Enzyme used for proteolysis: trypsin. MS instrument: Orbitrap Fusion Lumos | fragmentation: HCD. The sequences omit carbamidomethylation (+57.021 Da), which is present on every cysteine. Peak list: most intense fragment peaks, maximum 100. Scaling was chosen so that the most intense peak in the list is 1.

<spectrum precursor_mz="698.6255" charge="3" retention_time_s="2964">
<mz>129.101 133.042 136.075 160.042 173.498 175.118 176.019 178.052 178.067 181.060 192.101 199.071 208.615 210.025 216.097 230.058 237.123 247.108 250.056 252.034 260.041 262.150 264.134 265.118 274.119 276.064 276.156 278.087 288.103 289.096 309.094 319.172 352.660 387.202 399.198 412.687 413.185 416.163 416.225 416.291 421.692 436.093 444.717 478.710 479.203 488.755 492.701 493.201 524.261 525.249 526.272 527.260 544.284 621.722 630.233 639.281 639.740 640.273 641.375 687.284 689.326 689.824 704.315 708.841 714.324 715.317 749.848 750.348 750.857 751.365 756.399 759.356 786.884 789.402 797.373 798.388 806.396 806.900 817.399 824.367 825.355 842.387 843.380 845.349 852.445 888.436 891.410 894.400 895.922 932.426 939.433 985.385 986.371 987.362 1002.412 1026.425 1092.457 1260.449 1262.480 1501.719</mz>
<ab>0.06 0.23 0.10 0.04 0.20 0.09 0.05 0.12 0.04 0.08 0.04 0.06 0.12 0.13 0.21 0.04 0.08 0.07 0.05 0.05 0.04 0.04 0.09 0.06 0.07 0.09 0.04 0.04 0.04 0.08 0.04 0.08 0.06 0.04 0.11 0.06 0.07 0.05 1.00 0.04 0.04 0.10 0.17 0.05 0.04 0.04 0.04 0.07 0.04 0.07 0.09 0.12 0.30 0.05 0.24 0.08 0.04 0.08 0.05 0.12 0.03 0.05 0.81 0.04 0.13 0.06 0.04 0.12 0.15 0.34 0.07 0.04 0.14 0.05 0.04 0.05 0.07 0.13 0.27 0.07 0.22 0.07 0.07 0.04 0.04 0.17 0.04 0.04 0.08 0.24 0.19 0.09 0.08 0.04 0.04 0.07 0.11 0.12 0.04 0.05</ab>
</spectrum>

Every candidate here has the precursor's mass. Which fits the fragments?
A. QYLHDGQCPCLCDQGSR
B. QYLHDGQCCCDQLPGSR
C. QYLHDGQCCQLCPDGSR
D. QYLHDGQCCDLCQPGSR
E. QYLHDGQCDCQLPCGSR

Which one? D, QYLHDGQCCDLCQPGSR.

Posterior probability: 99%
Peak identities: y4 = 416.23; y6 = 704.32; y5 = 544.28; y7 = 817.40; y8 = 932.43; b10-H2O++ = 630.23; C(cam) immonium = 133.04; b7-NH3 = 825.36; b6 = 714.32; b10-NH3 = 1260.45; y5-NH3 = 527.26; y6-NH3 = 687.28; y4++ = 208.62; y9 = 1092.46; y4-NH3 = 399.20; Y immonium = 136.08; int(CCD) = 436.09; y1 = 175.12; b8-NH3 = 985.39; a2 = 264.13; y5-H2O = 526.27; int(CD) = 276.06; b5-H2O = 639.28; y3 = 319.17; int(QC) = 289.10; b5-NH3 = 640.27; b7 = 842.39; b2-H2O = 274.12; b7-H2O = 824.37; b7-NH3++ = 413.19; b8-NH3++ = 493.20; b4-NH3 = 525.25; b7-H2O++ = 412.69; y6++ = 352.66; b8-H2O++ = 492.70; y2 = 262.15; b7++ = 421.69; b4-H2O = 524.26; b8 = 1002.41; b3-H2O = 387.20